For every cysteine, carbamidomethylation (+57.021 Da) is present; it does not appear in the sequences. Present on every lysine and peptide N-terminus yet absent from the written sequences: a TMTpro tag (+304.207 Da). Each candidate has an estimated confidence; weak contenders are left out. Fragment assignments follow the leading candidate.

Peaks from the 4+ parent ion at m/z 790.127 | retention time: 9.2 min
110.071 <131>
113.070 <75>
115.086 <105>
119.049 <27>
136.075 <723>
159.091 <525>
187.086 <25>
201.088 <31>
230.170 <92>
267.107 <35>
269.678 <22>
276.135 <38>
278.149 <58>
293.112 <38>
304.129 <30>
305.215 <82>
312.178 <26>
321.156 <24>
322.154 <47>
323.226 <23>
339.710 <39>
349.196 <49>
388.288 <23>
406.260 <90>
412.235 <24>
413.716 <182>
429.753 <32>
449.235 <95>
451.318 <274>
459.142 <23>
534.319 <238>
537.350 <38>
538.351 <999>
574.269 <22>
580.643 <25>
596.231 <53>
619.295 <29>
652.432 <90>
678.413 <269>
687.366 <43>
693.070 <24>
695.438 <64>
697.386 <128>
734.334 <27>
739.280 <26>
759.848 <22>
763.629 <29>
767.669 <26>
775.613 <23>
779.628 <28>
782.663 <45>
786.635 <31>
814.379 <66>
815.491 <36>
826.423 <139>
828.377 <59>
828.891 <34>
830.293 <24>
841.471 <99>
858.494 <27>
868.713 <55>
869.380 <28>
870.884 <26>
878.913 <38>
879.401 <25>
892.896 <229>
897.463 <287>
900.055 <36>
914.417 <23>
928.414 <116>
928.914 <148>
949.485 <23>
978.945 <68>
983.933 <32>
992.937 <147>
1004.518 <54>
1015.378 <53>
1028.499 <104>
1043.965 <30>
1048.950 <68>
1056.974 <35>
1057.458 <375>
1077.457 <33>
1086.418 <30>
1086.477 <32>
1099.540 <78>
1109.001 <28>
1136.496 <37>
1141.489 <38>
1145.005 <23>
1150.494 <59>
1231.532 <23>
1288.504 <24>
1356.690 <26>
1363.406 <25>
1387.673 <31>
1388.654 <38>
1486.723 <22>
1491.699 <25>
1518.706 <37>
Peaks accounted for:
- 538.351: y2
- 136.075: Y immonium
- 159.091: W immonium
- 1057.458: b16²⁺
- 897.463: b5
- 451.318: y1
- 678.413: y3-NH3
- 534.319: b2
- 892.896: b13²⁺
- 928.914: b14²⁺ M+1
- 992.937: b15²⁺
- 826.423: b4
- 110.071: H immonium
- 697.386: b3
- 928.414: b14²⁺
- 1028.499: b6
- 841.471: y4-NH3
- 406.260: b1
- 305.215: tag ion
- 1099.540: b7
- 1048.950: b16-NH3²⁺
- 695.438: y3
- 1150.494: b17²⁺
- 828.377: b12²⁺
- 339.710: y3-NH3²⁺
- 293.112: int YE
- 1141.489: b17-H2O²⁺
- 267.107: int HE
- 1056.974: y15-NH3²⁺
- 983.933: b15-H2O²⁺
- 429.753: y4²⁺
- 201.088: int EA
- 858.494: y4
- 1356.690: y8-NH3
- 321.156: int YR(+0.98)
- 269.678: y2²⁺
Ranking:
* TQYEAMASSNMHEAEEWYR(+0.98)SK, 0.90
Chemical formula: C124[13C]14H207N31[15N]4O45S2
Backbone bonds with an ion: 16 of 20
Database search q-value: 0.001
Protein match: Glial fibrillary acidic protein (GFAP, P14136)
Protein positions: 240-260
Stretches of unproven order: S8-H12

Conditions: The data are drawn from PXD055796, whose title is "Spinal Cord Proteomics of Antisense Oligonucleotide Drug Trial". The sample under study is from Homo sapiens. Sample conditions: run type: fraction series; material: spinal cord tissue; extract: high-pH reversed-phase peptide fraction; fraction: 58. Proteolysis: trypsin. Peptides were fragmented with HCD and the spectra were recorded on Orbitrap Astral.